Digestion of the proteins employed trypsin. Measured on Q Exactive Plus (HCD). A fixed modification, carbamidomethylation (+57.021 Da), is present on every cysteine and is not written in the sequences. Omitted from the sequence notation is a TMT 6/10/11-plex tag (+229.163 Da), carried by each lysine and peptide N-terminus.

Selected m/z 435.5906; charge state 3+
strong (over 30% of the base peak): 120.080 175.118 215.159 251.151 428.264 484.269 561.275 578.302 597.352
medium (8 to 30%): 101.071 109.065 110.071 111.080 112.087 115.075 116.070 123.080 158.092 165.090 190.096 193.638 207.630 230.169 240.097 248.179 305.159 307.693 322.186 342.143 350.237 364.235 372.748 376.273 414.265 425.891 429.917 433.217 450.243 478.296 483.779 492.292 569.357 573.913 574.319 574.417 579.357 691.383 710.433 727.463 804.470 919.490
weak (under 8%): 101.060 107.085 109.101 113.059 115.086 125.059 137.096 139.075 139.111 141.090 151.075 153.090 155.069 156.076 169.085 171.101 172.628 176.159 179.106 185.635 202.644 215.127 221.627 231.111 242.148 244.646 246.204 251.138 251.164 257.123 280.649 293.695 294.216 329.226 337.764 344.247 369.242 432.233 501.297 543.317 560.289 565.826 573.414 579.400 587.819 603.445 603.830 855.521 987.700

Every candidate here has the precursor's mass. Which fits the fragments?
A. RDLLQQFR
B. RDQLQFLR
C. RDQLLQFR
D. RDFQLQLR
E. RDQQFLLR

Answer: A
Ion matches (b and y): 17 for A, 7 for B, 12 for C, 7 for D and 7 for E.

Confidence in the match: near certain, 99%
Assigned peaks: y1+ = 175.118; y2+ = 322.186; y3+ = 450.243; y4+ = 578.302; y5+ = 691.383; y6+ = 804.470; y7+ = 919.490; b1++ = 193.638; b2+ = 501.297; b2++ = 251.151; b3++ = 307.693; b4+ = 727.463; b4++ = 364.235; b5+ = 855.521; b5++ = 428.264; b6++ = 492.292; b7++ = 565.826; y1-NH3+ = 158.092; y2-NH3+ = 305.159; y3-H2O+ = 432.233; y3-NH3+ = 433.217; y4-H2O+ = 560.289; y4-NH3+ = 561.275; b2-NH3+ = 484.269; b2-H2O++ = 242.148; b3-NH3+ = 597.352; b4-NH3+ = 710.433; b6-NH3++ = 483.779; prec-NH3+++ = 429.917; internal QQ = 257.123; Q immonium = 101.071; R-NH3 immonium = 112.087; F immonium = 120.080; cleaved tag = 230.169